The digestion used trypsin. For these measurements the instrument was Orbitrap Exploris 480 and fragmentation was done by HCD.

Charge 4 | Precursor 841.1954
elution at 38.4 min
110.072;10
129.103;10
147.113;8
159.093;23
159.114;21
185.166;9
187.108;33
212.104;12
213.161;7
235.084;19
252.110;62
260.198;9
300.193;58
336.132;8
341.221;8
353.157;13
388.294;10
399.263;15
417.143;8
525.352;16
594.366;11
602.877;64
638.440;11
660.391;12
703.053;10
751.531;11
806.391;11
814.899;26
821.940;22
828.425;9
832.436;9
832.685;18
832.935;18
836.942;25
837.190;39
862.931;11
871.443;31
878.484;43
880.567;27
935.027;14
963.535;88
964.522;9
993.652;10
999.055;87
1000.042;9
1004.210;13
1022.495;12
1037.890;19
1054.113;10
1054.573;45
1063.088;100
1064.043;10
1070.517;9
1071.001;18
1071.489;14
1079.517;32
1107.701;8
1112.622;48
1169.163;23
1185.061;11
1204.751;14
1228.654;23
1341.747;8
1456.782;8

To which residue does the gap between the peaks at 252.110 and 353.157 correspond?
The separation is 101.047, consistent with threonine (T) at residue mass 101.048.

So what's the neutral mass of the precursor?
Multiplying (m/z − 1.00728) by 4 gives a neutral mass of 3360.752 Da.

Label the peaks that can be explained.
110.072 = immonium H; 129.103 = y1-H2O; 147.113 = y1; 159.093 = immonium W; 235.084 = b2-NH3; 252.110 = b2; 260.198 = y2; 336.132 = b3-NH3; 353.157 = b3; 388.294 = y3; 417.143 = int WDD; 525.352 = y4; 594.366 = y10-NH3²⁺; 602.877 = y10²⁺; 638.440 = y5; 660.391 = y11²⁺; 751.531 = y6; 806.391 = b14-NH3²⁺; 814.899 = b14²⁺; 836.942 = precursor-NH3⁴⁺; 837.190 = precursor-NH3⁴⁺ isotope; 862.931 = b15-NH3²⁺; 871.443 = b15²⁺; 880.567 = y7; 993.652 = y8; 1070.517 = b18-H2O²⁺; 1071.001 = b18-NH3²⁺; 1079.517 = b18²⁺; 1107.701 = y9; 1185.061 = b20²⁺; 1204.751 = y10

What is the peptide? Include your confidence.
1. NHTFGNVLERPFSEIWDDPNIELLHKLK | high, 99%
Likely co-fragmented peptide: SVLVQAGILSVDLPKEVEDEVKR, charge 3, m/z 841.81; its peaks: 187.108 = b2; 300.193 = b3; 399.263 = b4; 1228.654 = y10; 1341.747 = y11; 1456.782 = y12